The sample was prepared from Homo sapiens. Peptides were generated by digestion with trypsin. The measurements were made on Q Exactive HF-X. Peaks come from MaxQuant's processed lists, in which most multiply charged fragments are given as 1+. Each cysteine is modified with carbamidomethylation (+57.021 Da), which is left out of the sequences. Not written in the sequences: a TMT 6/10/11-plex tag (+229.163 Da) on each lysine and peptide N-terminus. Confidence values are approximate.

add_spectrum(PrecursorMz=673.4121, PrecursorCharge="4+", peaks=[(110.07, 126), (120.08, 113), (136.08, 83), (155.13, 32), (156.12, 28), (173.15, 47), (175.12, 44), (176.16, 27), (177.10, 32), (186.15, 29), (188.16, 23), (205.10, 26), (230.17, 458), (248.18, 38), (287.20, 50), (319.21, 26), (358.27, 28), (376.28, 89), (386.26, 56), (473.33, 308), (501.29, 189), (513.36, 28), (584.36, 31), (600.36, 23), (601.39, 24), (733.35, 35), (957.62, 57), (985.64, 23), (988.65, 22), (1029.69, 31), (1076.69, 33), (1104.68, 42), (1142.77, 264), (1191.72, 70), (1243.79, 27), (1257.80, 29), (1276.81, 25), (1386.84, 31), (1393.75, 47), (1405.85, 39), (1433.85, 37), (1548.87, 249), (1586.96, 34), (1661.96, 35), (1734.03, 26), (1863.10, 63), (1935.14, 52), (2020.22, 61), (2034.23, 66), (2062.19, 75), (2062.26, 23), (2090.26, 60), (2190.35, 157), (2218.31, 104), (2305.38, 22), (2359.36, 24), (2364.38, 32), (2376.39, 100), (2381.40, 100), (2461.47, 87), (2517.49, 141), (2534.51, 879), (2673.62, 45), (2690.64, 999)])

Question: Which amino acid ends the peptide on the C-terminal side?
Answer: Lysine, K.

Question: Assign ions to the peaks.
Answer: prec 2690.64 | whole tag 230.17 | y2 473.33 | y6 1142.77 | b10 1548.87 | b3 501.29 | y13 2190.35 | immonium F 120.08 | b14 2218.31 | y1 376.28 | b7 1191.72 | b13 2090.26 | b5 957.62 | b2 386.26 | b1 287.20 | b6 1104.68 | a9 1405.85 | b9 1433.85 | b11 1661.96 | y10 1586.96 | a6 1076.69 | y5 1029.69 | y3-NH3 584.36 | y8 1386.84 | y7 1257.80 | a2 358.27 | y11 1734.03 | y3 601.39 | a13 2062.26 | b4 600.36 | y14 2305.38

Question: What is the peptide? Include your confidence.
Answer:
* GVDVKFSIEDLKAQPK | 0.99

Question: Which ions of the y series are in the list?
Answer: y1, y2, y3, y5, y6, y7, y8, y10, y11, y13 and y14.

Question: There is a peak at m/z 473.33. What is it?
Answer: m/z 473.33 is assigned as y2, that is, the last 2 residues (PK), charge 1+.